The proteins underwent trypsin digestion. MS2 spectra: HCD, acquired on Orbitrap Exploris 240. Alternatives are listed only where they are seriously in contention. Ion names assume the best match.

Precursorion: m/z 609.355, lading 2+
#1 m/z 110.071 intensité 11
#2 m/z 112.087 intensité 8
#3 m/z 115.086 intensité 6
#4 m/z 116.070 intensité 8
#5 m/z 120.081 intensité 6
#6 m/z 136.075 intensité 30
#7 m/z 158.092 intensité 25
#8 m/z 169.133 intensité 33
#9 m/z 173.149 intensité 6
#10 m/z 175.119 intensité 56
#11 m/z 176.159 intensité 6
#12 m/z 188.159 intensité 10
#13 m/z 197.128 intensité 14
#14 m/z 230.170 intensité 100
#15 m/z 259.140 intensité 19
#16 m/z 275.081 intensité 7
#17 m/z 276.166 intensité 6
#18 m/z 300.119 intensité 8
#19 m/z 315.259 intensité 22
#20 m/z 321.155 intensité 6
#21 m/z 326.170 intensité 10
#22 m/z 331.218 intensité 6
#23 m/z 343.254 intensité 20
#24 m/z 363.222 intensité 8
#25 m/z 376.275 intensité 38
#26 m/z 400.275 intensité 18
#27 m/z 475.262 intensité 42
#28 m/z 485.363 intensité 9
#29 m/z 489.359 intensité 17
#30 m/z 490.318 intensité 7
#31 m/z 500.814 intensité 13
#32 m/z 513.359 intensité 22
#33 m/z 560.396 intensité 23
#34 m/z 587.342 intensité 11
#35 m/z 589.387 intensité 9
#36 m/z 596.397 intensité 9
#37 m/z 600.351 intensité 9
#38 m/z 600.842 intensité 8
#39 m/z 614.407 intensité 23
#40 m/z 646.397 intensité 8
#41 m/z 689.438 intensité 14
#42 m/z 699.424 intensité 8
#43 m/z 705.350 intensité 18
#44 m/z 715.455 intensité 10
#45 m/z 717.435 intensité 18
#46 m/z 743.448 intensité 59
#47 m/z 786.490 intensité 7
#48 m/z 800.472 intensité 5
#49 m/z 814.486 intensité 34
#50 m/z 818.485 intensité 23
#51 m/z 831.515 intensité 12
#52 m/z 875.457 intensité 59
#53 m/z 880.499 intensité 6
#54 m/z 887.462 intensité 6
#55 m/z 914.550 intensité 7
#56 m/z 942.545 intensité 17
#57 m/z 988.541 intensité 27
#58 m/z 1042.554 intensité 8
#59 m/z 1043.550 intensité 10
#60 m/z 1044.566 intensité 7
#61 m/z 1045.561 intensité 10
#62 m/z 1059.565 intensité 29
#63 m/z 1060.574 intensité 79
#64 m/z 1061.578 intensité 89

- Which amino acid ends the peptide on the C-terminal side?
  Residue: arginine (R).

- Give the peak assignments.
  {"y1": 175.119, "y2": 276.166, "y5": 475.262, "y9": 875.457, "b1": 343.254, "b4": 614.407, "b5": 743.448, "b6": 814.486, "b8": 942.545, "y1-NH3": 158.092, "y2-NH3": 259.140, "b4-H2O": 596.397, "a1": 315.259, "a5": 715.455, "a6": 786.490, "a8": 914.550, "prec-H2O++": 600.351, "prec-NH3++": 600.842, "imm(R-NH3)": 112.087, "tag ion": 230.170}

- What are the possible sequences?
  #1 [TMT6plex]-ISLAEAGATR | very strong, 99%

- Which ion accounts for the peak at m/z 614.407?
  m/z: 614.407 | Ion: b4 | Description: the first 4 residues (ISLA), charge 1+

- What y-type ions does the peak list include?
  y1, y2, y5 and y9.

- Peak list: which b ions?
  b1, b4, b5, b6 and b8.